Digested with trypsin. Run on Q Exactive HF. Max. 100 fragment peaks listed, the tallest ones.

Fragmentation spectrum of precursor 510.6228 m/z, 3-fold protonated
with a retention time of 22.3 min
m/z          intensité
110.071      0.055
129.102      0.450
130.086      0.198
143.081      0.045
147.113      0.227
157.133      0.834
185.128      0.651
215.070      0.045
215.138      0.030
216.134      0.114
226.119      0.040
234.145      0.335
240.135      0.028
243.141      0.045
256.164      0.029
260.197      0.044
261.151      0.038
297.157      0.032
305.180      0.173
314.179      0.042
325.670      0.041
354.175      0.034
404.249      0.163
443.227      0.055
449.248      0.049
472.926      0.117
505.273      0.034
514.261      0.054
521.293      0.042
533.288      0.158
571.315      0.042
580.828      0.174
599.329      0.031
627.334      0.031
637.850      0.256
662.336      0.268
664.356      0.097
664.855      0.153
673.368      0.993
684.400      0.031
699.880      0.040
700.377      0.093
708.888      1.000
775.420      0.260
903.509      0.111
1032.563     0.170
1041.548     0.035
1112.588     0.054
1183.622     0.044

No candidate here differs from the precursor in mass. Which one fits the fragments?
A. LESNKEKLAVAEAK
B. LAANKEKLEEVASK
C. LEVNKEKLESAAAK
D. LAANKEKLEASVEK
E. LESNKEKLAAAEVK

LAANKEKLEEVASK, choice B. Count the b and y ions that match: 2 for A, 16 for B, 2 for C, 14 for D and 2 for E.

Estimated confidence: almost certain
Ion assignments:
mz,ion
708.888,y13(2+)
673.368,y12(2+)
157.133,a2
185.128,b2
129.102,y1-H2O
234.145,y2
662.336,y6
775.420,y7
637.850,y11(2+)
147.113,y1
130.086,y1-NH3
580.828,y10(2+)
305.180,y3
1032.563,y9
404.249,y4
533.288,y5
664.855,y12-NH3(2+)
472.926,y13(3+)
216.134,y2-H2O
903.509,y8
664.356,y12-H2O(2+)
700.377,y13-NH3(2+)
443.227,int. ANKE
449.248,y12(3+)
143.081,int. AA
314.179,b6(2+)
699.880,y13-H2O(2+)
256.164,b3